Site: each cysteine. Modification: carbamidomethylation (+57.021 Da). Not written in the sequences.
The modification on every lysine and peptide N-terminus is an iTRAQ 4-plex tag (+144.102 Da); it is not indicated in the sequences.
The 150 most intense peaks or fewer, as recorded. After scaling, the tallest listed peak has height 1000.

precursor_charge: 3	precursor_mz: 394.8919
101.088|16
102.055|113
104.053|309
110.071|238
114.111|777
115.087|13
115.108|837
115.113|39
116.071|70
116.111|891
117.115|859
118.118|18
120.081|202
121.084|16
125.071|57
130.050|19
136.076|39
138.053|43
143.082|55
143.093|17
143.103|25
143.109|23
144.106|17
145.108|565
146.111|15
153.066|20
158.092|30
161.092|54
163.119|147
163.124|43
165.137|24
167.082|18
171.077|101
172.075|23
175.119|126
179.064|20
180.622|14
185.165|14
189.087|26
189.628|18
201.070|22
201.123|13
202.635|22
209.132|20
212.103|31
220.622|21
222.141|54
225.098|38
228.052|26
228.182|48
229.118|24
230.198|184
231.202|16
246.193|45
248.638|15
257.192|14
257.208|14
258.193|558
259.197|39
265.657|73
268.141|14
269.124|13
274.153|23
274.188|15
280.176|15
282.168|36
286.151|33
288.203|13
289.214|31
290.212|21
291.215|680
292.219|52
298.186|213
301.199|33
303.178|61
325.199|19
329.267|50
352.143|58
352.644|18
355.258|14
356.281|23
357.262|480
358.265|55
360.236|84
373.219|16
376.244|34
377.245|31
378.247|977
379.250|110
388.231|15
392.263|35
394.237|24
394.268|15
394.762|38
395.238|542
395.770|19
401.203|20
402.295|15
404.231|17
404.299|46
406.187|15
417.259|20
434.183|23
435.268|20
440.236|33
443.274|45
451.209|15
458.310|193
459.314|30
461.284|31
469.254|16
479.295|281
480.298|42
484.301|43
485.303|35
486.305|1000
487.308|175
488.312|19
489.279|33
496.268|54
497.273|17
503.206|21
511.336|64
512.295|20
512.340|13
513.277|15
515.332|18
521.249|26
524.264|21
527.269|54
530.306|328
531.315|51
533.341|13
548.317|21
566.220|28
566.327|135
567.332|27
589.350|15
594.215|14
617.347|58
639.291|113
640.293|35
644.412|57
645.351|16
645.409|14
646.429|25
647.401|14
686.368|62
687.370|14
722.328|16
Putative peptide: IVEMSTSK (99%)
Modifications: only the fixed ones | Elemental formula: C45[13C]6H91N11[15N]2O16S | Calculated mass: 1181.6569 Da | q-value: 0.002 | Observed mass: 1181.654 Da
Ions assigned: 486.305 is b3, 378.247 is y2, 116.111 is tag reporter, 117.115 is tag reporter, 115.108 is tag reporter, 114.111 is tag reporter, 291.215 is y1, 145.108 is intact tag, 258.193 is b1, 357.262 is b2, 104.053 is M immonium, 479.295 is y3, 458.310 is a3, 230.198 is a1, 487.308 is b3 13C, 566.327 is y4, 102.055 is E immonium, 379.250 is y2 13C, 171.077 is int ST-18, 360.236 is y2-18, 686.368 is b5-18, 617.347 is b4, 358.265 is b2 13C, 161.092 is int ST-28, 292.219 is y1 13C, 329.267 is a2, 480.298 is y3 13C, 115.113 is tag reporter, 259.197 is b1 13C, 461.284 is y3-18, 459.314 is a3 13C, 567.332 is y4 13C, 189.087 is int ST, 229.118 is int VE, 548.317 is y4-18, 488.312 is b3 13C2, 118.118 is tag reporter 13C, 189.628 is y2^2, 231.202 is a1 13C, 589.350 is a4, 146.111 is intact tag 13C, 274.188 is y1-17, 180.622 is y2-18^2, 687.370 is b5-18 13C, 201.123 is int VE-28

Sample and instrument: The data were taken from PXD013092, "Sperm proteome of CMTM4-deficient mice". The sample is from Mus musculus. Digestion enzyme: trypsin. Recorded on Q Exactive.